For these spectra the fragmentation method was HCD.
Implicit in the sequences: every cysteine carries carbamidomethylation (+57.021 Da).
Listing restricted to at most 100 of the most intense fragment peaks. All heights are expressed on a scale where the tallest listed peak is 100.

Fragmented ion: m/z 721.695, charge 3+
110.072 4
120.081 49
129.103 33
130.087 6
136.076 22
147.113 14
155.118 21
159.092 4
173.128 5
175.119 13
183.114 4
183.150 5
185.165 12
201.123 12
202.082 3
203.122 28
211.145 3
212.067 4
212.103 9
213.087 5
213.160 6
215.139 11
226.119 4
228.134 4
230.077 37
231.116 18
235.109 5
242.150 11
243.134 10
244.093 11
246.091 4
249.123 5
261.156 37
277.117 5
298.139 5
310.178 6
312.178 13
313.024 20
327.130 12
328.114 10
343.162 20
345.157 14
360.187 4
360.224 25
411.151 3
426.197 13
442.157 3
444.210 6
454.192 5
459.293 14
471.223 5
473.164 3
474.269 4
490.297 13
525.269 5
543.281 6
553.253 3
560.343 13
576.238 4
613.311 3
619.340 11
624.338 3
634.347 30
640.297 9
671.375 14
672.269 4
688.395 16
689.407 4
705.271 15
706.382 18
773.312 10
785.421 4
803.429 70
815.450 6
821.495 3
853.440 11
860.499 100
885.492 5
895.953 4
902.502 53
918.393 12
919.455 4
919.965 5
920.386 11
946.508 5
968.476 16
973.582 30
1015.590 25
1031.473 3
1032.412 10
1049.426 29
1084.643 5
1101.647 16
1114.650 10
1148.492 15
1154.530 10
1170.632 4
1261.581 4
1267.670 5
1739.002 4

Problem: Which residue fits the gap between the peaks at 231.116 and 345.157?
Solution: The gap amounts to 114.041; the matching residue is asparagine (N) at residue mass 114.043.

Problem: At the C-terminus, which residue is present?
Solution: It is lysine (K).

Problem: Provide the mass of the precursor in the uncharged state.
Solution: The neutral mass is 2162.063 Da, from (m/z − 1.00728) × 3.

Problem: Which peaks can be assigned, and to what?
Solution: {"imm. F": 120.081, "y1-H2O": 129.103, "y1-NH3": 130.087, "y1": 147.113, "a2": 203.122, "b2": 231.116, "y2": 261.156, "NPD internal": 327.130, "PDD internal": 328.114, "VDQ internal": 343.162, "b3": 345.157, "y3": 360.224, "NPDD internal": 442.157, "VDQT internal": 444.210, "y4": 459.293, "y5": 560.343, "y6-NH3": 671.375, "b6": 672.269, "y6": 688.395, "PDDTFE internal": 705.271, "b7": 773.312, "y7-H2O": 785.421, "y7": 803.429, "y8": 902.502, "b8": 920.386, "y9": 1015.590, "b9-NH3": 1032.412, "b9": 1049.426, "y10": 1114.650, "b10": 1148.492, "b11": 1261.581}

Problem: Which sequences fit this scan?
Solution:
1) VMNPDDTFEVLVDQTVVNK (99%)